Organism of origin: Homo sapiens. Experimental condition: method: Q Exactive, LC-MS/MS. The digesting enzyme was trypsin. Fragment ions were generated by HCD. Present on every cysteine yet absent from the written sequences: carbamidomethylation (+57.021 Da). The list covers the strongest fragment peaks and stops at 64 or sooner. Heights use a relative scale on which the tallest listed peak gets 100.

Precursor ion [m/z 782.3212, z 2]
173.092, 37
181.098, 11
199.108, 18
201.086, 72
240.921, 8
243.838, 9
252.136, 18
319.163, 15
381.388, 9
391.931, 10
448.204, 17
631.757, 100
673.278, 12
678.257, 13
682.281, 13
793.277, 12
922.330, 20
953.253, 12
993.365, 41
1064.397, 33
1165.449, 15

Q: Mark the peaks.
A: 319.163 [y3 +GDK] | 448.204 [y4 +E] | 678.257 [y6 +DN[Deamidated]] | 793.277 [y7 +D] | 922.330 [y8 +E] | 993.365 [y9 +A] | 1064.397 [y10 +A] | 1165.449 [y11 +T] | 631.757 [y12^2 +P] | 682.281 [y13^2 +T] | 201.086 [b2 +AE] | 673.278 [y13-H2O^2] | 173.092 [a2] | 181.098 [internal TP-H2O] | 199.108 [internal TP]

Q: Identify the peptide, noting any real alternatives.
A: AETPTAAEDDN[Deamidated]EGDK
Confidence in the match: 0.99
Next best: none